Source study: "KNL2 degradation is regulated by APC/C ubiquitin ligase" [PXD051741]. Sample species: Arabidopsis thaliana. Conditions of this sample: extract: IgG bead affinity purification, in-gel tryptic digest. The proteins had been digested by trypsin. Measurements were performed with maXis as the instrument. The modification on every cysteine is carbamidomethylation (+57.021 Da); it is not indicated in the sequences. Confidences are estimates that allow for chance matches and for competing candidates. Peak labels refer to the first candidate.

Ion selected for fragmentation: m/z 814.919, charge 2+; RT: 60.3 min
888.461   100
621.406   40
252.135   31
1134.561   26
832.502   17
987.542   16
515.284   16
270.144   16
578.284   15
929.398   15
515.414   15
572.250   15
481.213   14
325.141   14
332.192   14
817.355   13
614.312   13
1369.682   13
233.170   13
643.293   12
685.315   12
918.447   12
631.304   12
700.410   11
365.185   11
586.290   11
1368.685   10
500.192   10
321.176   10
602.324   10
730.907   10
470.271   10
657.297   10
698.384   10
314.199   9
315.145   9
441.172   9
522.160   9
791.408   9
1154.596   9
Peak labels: 791.41 -> y7+ | 888.46 -> y8+ +P | 987.54 -> y9+ +V | 1134.56 -> y10+ +M[Oxidation] | 1368.69 -> y12+ +AY | 332.19 -> b3+ +FLA | 1369.68 -> y12+ isotope
Peptide candidates:
  FLAYM[Oxidation]VPSLDELSK 0.90
Modified residues: oxidation on M5
Elemental formula: C75H117N15O23S
Cleavages seen: 6 of 13
Observed mass: 1627.823 Da
Residues whose order the peaks leave open: F1-L2, S8-K14